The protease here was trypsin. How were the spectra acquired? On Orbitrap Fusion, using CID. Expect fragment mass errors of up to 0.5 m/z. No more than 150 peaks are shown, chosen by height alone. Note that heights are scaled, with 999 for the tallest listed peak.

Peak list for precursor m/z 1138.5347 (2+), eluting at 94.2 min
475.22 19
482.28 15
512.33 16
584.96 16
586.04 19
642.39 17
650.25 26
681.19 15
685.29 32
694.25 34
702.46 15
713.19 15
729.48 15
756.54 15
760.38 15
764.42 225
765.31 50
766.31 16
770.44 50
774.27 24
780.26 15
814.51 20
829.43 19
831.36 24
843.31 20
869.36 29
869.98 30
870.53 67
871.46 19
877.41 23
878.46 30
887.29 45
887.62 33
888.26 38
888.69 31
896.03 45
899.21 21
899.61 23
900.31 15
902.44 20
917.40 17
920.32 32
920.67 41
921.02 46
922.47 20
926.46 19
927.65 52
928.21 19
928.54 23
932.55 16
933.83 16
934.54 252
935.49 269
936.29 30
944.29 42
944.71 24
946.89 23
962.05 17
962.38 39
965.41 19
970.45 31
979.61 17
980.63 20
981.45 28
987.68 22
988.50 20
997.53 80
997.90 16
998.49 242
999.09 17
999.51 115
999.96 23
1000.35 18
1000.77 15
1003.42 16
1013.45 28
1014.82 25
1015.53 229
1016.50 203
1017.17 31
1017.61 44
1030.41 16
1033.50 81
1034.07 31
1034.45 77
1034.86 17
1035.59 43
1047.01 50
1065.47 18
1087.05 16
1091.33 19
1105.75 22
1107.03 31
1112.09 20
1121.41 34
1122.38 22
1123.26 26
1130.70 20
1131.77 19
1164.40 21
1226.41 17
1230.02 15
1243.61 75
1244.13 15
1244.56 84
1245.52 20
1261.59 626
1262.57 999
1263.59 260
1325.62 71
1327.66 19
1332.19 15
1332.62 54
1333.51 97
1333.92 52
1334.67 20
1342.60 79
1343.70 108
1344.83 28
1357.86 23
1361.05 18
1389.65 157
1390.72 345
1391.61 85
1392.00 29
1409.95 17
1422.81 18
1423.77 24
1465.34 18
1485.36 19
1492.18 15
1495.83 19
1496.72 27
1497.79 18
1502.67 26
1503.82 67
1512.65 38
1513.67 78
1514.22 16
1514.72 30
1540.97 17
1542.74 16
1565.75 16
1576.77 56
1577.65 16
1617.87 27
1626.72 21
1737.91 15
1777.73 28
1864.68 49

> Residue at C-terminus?
K, lysine.

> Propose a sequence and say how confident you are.
LAEVSC(cam)NLGAPMVGINC(cam)DDLK
Reliability: 99%

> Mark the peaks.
{"650.25": "y5", "764.42": "y6", "765.31": "y6 M+1", "774.27": "b7", "869.36": "b8-H2O", "870.53": "b8-NH3", "871.46": "b8-NH3 M+1", "877.41": "y7", "934.54": "y8", "997.53": "b10-H2O", "998.49": "b10-NH3", "1015.53": "b10", "1033.50": "y9", "1244.56": "y11-NH3", "1245.52": "y11-NH3 M+1", "1261.59": "y11", "1325.62": "b13-NH3", "1332.62": "y12", "1342.60": "b13", "1389.65": "y13", "1502.67": "y14", "1626.72": "b16"}

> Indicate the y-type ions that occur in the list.
y5, y6, y7, y8, y9, y11, y12, y13 and y14.